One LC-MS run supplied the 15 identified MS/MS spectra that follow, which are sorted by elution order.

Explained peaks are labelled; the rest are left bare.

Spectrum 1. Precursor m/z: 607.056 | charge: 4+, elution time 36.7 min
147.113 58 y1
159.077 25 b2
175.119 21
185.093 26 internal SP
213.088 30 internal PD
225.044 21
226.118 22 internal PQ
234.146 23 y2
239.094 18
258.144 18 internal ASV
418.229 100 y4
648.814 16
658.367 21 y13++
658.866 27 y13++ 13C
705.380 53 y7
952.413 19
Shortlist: {"ASPDQNASTHTPQASVKTSVPSSK": "high, 90%"}

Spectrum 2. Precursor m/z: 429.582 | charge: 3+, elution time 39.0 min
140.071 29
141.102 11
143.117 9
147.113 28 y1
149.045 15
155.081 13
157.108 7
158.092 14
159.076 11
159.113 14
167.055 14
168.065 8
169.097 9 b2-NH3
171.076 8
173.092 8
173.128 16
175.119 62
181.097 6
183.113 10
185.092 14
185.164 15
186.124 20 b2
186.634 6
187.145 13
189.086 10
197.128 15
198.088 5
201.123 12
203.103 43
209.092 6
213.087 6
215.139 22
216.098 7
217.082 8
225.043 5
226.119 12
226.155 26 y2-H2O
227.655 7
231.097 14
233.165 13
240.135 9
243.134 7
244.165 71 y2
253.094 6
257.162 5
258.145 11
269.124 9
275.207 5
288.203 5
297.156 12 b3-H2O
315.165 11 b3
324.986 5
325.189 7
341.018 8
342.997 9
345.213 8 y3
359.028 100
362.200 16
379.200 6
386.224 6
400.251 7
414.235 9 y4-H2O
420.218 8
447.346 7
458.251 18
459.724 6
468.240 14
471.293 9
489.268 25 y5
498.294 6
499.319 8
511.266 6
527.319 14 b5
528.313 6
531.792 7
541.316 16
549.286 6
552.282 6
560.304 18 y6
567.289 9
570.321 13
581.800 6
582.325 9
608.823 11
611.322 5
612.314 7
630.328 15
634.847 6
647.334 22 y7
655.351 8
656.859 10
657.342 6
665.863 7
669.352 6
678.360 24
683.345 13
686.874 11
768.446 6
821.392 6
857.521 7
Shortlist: {"GKEIVLSAGSTPK": "very high, 99%"}

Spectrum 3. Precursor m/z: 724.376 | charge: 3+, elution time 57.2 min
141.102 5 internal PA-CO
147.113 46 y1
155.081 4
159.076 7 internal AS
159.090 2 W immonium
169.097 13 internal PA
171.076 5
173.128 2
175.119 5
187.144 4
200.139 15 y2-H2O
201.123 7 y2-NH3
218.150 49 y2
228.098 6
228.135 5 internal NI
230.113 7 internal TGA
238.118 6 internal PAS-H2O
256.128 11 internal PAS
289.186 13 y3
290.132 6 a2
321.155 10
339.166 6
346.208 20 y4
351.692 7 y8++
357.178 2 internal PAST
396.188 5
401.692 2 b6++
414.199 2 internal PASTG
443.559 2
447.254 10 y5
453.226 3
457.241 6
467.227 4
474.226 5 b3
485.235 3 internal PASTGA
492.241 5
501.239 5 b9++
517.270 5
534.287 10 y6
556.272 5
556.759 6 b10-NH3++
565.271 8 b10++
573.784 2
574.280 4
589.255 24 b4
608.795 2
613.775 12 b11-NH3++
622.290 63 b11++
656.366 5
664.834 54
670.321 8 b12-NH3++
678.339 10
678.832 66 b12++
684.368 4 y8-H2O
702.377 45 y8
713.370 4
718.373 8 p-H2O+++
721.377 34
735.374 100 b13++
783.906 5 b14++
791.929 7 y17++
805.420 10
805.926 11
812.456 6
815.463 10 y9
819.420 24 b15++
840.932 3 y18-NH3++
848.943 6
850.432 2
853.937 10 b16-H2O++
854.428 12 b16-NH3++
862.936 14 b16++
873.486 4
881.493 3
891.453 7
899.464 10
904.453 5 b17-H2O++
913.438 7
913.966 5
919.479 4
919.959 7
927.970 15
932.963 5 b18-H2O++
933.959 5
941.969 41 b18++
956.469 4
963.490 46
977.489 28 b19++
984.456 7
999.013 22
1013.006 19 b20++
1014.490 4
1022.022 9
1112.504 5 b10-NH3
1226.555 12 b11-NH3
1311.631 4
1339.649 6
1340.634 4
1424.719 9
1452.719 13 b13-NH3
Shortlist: {"MWRDGRGAAQNIIPASTGAAK": "very high, 99%"}

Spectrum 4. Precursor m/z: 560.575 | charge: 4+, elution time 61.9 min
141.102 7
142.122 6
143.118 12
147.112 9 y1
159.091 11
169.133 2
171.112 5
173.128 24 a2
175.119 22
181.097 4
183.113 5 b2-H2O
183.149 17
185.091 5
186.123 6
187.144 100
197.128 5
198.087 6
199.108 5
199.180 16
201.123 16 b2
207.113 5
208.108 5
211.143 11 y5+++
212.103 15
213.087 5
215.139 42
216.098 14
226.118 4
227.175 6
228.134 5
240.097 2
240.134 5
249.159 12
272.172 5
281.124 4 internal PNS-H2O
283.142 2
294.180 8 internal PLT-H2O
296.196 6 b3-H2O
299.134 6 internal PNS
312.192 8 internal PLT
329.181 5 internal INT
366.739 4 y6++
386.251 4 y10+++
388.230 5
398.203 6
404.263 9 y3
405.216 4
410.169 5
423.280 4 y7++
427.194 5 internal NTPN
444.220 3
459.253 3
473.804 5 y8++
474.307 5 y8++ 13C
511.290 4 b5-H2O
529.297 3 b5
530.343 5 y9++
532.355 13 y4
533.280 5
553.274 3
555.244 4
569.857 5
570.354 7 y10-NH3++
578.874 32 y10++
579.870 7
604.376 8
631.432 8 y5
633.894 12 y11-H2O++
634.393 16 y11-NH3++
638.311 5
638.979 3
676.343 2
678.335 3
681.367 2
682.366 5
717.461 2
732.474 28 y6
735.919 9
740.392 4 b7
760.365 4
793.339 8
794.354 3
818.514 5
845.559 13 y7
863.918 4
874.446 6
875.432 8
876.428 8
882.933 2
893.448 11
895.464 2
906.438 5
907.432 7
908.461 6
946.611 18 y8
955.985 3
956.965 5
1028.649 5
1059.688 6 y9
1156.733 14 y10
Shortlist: {"LSINTPNSQQPLTITVKTRK": "very high, 99%"}

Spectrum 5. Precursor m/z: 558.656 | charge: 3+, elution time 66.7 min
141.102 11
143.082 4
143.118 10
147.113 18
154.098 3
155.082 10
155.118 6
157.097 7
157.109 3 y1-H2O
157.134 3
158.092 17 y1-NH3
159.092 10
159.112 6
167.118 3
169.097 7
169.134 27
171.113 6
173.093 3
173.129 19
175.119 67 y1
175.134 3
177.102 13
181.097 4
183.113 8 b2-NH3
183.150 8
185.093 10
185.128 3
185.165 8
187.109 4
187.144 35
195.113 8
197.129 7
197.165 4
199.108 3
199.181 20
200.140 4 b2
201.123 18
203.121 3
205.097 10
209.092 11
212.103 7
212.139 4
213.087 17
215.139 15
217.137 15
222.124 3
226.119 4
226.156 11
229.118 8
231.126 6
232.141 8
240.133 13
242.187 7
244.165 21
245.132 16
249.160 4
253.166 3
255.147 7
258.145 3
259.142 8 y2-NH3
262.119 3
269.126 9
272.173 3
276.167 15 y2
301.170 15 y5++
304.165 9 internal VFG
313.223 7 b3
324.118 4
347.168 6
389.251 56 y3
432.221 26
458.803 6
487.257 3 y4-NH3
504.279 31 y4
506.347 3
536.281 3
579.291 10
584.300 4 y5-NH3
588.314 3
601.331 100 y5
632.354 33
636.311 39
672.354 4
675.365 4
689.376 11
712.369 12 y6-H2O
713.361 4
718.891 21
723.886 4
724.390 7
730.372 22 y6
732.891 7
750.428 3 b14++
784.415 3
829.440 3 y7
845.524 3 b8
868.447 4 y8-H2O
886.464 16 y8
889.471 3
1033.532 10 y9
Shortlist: {"KALKTVFGVEPDLTR": "very high, 99%"}

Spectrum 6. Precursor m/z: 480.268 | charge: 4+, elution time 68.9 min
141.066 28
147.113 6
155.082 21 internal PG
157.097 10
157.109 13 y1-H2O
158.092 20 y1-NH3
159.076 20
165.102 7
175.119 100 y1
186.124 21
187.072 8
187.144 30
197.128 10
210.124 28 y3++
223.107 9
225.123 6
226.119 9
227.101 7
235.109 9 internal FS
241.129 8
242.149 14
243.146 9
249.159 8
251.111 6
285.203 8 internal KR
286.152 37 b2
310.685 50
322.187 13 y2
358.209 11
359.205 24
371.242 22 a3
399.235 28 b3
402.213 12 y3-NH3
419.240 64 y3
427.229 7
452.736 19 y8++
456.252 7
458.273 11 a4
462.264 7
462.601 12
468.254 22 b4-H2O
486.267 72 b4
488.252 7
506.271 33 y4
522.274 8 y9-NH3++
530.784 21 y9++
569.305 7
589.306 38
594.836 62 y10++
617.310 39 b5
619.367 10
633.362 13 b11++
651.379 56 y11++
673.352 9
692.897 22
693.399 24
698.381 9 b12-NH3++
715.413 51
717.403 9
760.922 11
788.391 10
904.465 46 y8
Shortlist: {"REISMLKRPPGFSPFR": "very high, 99%"}

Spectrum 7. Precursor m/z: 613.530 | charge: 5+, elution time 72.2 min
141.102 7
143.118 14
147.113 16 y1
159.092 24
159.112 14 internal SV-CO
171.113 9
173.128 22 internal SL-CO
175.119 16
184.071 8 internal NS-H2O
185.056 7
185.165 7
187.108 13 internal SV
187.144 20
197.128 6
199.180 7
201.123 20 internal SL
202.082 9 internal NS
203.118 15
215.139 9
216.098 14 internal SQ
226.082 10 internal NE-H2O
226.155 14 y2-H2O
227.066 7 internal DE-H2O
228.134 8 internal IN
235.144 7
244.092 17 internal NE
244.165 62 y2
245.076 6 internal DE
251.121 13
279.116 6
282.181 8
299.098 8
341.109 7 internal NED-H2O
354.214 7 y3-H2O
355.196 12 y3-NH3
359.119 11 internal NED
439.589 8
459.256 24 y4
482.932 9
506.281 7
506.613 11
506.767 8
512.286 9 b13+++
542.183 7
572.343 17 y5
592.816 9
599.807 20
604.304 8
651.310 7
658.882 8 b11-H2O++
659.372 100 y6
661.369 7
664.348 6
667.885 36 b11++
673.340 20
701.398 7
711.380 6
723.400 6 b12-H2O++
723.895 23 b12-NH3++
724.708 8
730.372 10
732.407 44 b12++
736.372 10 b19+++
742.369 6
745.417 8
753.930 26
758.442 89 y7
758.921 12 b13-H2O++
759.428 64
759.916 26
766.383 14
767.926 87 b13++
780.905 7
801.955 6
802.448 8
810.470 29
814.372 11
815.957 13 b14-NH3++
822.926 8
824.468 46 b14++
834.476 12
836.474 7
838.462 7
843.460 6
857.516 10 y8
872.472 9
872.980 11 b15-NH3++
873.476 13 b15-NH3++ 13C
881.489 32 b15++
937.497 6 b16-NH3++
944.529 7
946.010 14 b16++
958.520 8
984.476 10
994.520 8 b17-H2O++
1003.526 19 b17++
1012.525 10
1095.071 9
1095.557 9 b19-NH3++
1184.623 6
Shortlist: {"QKNRPNRLIVDEAINEDNSVVSLSQPK": "very high, 99%"}

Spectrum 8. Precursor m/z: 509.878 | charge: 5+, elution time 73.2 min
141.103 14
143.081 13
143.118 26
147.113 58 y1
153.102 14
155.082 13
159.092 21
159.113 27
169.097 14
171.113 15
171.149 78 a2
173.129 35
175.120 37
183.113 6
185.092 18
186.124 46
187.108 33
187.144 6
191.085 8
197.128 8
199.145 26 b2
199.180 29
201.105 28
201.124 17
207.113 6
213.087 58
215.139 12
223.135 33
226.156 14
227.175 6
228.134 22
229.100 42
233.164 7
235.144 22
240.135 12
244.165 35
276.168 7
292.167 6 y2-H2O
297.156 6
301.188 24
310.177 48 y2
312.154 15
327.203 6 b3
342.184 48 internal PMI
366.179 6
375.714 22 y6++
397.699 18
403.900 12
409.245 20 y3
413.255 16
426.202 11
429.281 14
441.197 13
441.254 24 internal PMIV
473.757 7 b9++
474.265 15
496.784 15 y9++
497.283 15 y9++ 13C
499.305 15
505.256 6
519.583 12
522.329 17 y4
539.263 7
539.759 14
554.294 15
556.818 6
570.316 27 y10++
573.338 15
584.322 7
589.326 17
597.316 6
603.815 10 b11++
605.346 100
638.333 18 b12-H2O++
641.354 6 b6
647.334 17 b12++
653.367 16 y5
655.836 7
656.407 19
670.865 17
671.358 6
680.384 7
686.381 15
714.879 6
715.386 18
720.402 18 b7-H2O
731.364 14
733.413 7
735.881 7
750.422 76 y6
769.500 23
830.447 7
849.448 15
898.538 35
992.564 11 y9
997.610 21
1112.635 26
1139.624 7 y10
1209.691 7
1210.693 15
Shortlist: {"VVQGKEPAHLM[Oxidation]SLFGGKPMIVYK": "very high, 99%"}
Likely interfering peptide: VSMPDVELNLKGPK, 3+, precursor 509.61. Ions: b2 187.108, y2 244.165, y3 301.188, y4 429.281, y6 656.407, y8 898.538, y9 997.610, y10 1112.635, y11 1209.691

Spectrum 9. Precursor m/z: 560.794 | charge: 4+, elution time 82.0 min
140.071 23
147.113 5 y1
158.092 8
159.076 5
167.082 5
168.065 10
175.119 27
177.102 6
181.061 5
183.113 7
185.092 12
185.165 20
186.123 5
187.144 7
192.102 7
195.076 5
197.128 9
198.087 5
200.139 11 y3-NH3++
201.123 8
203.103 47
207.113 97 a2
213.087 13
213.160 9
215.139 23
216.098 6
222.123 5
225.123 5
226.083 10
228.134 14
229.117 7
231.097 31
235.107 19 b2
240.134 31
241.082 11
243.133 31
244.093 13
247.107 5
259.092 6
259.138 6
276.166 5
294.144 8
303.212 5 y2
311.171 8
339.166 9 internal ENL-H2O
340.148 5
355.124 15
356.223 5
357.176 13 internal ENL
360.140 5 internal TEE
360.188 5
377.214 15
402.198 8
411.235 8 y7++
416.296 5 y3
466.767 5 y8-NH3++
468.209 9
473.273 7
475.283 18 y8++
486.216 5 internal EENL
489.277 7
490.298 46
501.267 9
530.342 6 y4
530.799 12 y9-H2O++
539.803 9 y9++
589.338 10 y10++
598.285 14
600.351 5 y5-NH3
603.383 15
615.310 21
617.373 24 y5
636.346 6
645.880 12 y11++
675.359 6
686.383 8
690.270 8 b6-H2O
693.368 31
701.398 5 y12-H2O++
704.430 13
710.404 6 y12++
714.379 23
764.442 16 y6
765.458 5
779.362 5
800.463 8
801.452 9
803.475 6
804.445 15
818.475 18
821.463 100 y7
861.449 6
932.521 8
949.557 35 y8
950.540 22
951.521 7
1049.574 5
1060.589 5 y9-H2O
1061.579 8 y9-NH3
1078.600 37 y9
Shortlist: {"AYTEENLELVEKGFSNLRK": "very high, 99%"}
Likely interfering peptide: KGTDVNVFNTILTTR, 3+, precursor 560.31. Ions: y1 175.119, b2 186.123, y2 276.166, y3 377.214, b4 402.198, y4 490.298, b5 501.267, y5 603.383, b6 615.310, y6 704.430, b7 714.379, y7 818.475, b8 861.449

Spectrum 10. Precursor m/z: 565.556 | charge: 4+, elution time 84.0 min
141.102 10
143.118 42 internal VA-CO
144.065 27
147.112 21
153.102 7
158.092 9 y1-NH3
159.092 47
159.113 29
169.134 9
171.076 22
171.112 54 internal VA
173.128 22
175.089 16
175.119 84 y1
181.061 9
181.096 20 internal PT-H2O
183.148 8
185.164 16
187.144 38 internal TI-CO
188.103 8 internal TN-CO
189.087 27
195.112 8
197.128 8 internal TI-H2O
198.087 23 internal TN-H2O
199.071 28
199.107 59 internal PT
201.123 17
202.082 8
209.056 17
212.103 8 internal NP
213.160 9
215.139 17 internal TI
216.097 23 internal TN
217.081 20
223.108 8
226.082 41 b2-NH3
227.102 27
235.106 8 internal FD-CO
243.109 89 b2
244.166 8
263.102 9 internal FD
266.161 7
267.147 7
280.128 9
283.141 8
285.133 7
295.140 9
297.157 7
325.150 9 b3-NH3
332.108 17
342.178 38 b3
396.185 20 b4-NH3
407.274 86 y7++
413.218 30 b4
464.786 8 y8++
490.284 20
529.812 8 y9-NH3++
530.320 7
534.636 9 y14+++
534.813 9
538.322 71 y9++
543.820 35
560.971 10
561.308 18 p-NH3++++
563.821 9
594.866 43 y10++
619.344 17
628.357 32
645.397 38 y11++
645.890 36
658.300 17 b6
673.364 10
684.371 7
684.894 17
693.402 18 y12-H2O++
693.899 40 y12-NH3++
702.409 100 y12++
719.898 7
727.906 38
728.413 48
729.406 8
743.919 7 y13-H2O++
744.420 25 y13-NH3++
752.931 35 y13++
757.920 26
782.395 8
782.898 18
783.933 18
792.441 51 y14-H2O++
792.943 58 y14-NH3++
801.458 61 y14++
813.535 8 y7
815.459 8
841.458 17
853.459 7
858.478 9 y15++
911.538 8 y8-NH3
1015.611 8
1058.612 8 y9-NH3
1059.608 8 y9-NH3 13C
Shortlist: {"NQVAMNPTNTIFDAKRLIGR": "very high, 99%"}

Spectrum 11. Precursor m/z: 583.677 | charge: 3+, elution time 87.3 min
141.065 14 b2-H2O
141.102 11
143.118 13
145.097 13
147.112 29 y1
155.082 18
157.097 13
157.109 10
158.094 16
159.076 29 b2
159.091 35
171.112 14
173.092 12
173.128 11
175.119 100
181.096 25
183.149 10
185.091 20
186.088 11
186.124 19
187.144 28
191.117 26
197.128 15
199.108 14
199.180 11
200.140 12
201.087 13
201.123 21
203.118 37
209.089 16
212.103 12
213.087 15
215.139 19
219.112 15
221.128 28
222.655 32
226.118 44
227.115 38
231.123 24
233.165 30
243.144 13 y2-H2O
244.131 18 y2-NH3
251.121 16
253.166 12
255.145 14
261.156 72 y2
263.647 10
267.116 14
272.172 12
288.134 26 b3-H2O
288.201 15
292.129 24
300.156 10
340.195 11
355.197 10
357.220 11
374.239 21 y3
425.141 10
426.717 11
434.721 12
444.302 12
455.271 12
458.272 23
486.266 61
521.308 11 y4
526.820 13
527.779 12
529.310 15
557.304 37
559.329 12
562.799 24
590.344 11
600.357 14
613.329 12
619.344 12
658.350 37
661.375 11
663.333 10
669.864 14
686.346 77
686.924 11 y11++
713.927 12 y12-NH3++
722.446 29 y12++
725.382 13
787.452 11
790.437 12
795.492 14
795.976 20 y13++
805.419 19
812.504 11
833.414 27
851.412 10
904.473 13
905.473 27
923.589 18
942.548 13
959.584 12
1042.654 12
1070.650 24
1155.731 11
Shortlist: {"GTFANIRLLNKFLNK": "very high, 99%"}

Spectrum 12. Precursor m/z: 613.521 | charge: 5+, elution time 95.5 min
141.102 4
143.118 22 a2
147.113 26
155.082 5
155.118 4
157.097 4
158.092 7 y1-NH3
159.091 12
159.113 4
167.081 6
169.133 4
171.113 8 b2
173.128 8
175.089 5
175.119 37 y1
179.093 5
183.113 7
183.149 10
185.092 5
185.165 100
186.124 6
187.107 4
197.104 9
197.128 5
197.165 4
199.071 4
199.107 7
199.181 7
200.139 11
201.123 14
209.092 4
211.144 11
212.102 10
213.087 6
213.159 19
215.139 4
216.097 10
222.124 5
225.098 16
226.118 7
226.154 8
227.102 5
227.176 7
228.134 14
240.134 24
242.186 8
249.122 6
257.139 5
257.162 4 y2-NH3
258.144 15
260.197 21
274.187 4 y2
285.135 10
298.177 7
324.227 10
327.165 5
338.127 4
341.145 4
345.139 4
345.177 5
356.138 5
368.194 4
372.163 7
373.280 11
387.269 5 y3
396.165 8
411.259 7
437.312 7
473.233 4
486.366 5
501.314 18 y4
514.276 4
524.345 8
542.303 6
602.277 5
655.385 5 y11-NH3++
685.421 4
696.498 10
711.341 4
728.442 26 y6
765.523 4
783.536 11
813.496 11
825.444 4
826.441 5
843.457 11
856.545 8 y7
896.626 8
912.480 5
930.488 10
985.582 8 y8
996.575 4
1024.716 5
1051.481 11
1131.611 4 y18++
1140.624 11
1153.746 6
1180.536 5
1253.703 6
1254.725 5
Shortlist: {"VAMSHFEPNEYIRYDLLEKNINIVR": "high, 90%"}

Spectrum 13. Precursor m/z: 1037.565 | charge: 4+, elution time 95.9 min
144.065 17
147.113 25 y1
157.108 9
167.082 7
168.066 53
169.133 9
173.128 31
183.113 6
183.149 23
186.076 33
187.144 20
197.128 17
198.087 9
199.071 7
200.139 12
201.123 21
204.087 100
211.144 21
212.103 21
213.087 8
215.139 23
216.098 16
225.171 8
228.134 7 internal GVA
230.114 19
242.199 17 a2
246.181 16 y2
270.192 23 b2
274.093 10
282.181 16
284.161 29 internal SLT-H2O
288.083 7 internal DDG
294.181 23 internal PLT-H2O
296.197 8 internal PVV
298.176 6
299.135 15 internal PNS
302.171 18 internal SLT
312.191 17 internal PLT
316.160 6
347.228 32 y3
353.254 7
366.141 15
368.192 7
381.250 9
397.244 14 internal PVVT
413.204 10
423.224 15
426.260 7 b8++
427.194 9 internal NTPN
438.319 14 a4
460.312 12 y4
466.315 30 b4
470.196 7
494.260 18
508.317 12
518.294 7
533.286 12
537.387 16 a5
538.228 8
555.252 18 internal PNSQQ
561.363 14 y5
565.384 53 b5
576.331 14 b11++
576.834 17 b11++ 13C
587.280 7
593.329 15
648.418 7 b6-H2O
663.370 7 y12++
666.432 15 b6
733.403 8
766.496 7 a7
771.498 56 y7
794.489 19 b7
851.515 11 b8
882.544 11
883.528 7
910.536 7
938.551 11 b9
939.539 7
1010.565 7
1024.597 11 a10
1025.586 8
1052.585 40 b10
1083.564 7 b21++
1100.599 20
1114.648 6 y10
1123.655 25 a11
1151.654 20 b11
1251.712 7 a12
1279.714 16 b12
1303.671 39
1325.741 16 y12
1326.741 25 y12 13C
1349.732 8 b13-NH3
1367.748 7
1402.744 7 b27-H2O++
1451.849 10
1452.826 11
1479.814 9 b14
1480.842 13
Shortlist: {"RIPVVTQGSNVQSLTQDDGVAKLSINTPNSQQPLTITVK": "very high, 99%"}

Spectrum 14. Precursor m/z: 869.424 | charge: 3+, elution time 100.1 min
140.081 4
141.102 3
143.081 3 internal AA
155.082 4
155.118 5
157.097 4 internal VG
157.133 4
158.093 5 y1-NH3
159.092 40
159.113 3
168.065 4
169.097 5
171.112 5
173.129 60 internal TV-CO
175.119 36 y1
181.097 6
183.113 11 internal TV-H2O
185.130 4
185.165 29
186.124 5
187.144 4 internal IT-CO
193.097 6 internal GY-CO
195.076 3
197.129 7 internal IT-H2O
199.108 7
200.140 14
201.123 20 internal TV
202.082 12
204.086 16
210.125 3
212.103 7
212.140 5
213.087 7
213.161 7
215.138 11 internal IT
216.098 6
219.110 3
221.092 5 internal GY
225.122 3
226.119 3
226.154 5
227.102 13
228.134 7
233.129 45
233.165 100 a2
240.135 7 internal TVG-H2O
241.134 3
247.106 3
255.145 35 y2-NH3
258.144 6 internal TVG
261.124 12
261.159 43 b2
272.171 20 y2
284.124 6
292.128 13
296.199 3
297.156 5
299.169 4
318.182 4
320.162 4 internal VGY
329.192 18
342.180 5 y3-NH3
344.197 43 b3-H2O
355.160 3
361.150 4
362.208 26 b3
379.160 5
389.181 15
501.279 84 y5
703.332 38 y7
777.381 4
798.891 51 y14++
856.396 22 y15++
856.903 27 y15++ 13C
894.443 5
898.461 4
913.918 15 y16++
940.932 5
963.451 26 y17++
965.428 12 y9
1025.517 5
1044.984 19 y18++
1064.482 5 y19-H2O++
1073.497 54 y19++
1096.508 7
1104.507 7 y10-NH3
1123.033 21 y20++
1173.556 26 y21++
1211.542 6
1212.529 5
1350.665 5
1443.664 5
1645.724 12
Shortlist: {"FITVGYVDDTQFVRFDSDAASPR": "very high, 99%"}

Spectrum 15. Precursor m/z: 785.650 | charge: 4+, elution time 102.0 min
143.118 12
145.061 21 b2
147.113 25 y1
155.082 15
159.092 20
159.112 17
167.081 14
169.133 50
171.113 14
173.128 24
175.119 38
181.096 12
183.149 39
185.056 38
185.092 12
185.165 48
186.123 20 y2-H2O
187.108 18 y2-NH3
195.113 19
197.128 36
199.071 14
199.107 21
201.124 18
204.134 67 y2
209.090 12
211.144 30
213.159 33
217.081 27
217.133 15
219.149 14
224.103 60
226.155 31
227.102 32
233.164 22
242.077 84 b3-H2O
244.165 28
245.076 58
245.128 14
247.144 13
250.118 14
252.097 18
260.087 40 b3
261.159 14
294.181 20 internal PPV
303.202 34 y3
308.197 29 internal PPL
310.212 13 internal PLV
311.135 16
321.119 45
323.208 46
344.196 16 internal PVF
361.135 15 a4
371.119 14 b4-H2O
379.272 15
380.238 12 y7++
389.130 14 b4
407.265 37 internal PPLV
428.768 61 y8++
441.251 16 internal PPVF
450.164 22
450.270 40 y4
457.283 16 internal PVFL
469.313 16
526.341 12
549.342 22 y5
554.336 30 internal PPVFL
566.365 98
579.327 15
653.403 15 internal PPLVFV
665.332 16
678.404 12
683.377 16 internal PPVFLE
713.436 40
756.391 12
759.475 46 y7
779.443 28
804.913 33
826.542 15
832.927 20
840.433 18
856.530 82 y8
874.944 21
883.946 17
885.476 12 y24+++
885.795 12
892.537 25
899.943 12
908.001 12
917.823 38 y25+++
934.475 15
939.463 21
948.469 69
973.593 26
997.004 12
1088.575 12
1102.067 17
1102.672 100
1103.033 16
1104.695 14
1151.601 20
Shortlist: {"GSDEPPVFLEIHYRGSPDASEPPLVFVGK": "high, 90%"}

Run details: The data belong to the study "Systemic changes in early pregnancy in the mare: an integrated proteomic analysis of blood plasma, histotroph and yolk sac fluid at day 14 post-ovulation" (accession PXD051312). The biological material was derived from Equus caballus. The study examines systemic proteome changes in early equine pregnancy by comparing blood plasma from pregnant and non-pregnant Thoroughbred mares at day 14 after ovulation. Plasma results were aligned with proteomes of uterine fluid (histotroph) and conceptus yolk sac fluid from 14-day pregnant mares. Plasma lysed in Na2CO3 with inhibitors, sonicated, urea/thiourea denatured, reduced (DTT), alkylated (iodoacetamide), Lys-C/trypsin digested, lipids precipitated with formic acid, desalted; processed in batches of 12; LC-MS/MS on Orbitrap (Exactive Plus / Exploris 480). Peptides were generated by digestion with trypsin. Spectra were acquired by HCD fragmentation.